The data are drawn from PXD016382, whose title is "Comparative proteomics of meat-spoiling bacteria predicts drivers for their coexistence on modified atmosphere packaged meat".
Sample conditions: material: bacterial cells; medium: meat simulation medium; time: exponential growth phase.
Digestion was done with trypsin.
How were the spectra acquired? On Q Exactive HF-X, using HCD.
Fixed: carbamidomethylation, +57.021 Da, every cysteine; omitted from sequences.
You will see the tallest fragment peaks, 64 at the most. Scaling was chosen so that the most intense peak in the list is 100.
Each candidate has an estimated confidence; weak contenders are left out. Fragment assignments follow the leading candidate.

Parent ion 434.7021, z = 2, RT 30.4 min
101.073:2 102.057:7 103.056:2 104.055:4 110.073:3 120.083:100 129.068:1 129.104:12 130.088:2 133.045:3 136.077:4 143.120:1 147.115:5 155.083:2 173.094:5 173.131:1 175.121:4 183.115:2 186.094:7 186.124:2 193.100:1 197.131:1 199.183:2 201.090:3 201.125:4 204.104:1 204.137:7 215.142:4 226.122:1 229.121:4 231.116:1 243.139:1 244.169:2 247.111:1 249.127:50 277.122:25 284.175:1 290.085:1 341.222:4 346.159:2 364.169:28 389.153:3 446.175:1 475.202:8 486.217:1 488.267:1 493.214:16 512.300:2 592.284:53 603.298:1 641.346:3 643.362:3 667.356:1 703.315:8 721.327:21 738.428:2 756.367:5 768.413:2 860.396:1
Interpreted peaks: 147.12 [y1+], 204.14 [y2+], 364.17 [y3+], 493.21 [y4+], 247.11 [y4++], 592.28 [y5+], 721.33 [y6+], 277.12 [b2+], 129.10 [y1-H2O+], 130.09 [y1-NH3+], 186.12 [y2-H2O+], 346.16 [y3-H2O+], 475.20 [y4-H2O+], 703.32 [y6-H2O+], 249.13 [a2+], 201.13 [internal EV-CO], 229.12 [internal EV], 290.09 [internal EC], 389.15 [internal VEC], 446.18 [internal VECG], 102.06 [Imm-E], 120.08 [Imm-F], 133.05 [Imm-C(cam)]
Plausible peptides:
* FEVECGK, confident
Calculated monoisotopic mass: 867.3797 Da | Error: +11.5 ppm | Intensity explained: 81% | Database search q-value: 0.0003 | Protein: tRNA pseudouridine synthase B (truB, A0AAW9K0R4) | Observed mass: 867.390 Da | Order taken from the database: none